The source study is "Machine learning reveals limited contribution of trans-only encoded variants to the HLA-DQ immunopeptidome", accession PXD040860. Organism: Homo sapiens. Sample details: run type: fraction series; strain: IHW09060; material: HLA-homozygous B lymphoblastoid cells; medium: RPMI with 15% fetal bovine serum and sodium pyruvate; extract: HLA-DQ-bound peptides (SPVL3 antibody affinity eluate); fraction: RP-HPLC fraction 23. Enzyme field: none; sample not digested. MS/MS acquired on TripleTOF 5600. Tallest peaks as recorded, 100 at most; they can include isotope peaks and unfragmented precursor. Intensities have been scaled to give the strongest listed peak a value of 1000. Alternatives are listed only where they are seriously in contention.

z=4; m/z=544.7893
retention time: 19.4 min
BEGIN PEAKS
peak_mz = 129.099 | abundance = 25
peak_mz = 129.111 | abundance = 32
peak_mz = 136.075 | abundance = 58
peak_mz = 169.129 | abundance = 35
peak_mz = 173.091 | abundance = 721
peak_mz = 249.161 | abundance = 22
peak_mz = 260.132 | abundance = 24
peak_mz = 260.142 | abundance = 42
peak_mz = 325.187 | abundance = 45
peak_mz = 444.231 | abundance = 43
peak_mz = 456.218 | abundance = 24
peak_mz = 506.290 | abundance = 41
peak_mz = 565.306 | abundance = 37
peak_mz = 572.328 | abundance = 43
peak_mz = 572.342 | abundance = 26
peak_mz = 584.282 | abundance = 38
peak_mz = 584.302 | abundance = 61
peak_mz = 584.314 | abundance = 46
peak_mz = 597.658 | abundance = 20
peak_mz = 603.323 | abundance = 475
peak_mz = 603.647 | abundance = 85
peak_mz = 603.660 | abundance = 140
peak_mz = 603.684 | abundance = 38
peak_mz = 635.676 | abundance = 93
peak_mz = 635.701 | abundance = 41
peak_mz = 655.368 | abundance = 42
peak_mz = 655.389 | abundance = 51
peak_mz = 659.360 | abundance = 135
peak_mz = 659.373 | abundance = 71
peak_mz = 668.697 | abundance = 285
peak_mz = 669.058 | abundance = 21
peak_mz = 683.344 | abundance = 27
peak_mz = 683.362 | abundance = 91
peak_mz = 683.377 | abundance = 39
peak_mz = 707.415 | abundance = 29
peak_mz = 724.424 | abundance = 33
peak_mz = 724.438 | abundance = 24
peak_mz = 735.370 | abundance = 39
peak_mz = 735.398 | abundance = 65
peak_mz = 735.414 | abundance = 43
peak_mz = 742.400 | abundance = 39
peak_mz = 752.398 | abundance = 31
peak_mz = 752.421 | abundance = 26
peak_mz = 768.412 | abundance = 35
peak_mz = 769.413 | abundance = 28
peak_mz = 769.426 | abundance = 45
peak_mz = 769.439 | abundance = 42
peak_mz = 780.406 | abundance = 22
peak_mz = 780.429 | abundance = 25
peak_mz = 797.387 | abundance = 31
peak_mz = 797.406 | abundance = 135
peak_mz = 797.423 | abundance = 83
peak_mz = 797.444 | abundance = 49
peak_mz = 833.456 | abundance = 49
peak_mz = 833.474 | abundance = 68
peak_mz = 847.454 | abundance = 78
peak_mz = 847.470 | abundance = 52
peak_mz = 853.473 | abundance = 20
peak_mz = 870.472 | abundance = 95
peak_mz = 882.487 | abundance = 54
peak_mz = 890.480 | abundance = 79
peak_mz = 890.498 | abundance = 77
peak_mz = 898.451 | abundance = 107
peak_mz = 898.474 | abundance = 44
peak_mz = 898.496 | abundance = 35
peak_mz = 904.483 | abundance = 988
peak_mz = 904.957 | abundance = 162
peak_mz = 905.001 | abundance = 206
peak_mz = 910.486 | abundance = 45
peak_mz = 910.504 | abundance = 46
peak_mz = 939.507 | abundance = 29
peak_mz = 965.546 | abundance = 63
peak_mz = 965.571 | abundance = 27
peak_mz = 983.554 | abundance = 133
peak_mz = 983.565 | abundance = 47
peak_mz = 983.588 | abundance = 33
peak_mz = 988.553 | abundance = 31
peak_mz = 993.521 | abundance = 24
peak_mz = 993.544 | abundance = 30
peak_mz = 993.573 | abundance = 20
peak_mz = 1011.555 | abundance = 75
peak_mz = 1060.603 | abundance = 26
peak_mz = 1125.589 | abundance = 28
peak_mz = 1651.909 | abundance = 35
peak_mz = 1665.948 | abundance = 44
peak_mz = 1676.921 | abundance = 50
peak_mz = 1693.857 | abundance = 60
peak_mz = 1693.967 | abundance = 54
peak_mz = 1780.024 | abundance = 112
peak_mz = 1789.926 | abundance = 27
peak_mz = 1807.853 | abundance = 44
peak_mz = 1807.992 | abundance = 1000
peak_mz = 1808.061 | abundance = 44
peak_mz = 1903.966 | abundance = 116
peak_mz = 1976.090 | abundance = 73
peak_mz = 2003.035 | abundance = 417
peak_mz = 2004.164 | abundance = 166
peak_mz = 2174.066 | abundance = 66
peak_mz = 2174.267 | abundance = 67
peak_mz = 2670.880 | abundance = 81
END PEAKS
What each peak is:
1807.99	b14
904.48	b14(2+)
173.09	y2
603.32	b14(3+)
668.70	b16(3+)
603.66	b14(3+) iso1
983.55	a7
898.45	b6
870.47	a6
635.68	b15(3+)
603.65	b14(3+) iso1
847.45	b13(2+)
1011.56	b7
735.40	b5
1693.86	b13
136.08	immonium Y
1676.92	b13-NH3
325.19	int(PLN)
444.23	b3
572.33	b4
260.14	a2
506.29	b7(2+)
742.40	b11(2+)
565.31	b13(3+)
129.11	immonium R
1125.59	b8
1789.93	b14-H2O
993.52	b7-H2O
Sequence: TWRKYYINVCRPLNPVPG
P(correct): 0.99
Runners-up: none in contention
Chemical formula: C101H154N28O24S
Calculated monoisotopic mass: 2175.1411 Da
Precursor mass error: -6.0 ppm
Explained intensity: 54%
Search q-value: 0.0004
Residues whose order the peaks leave open: T1-R3, V9-R11, P12-L13, P17-G18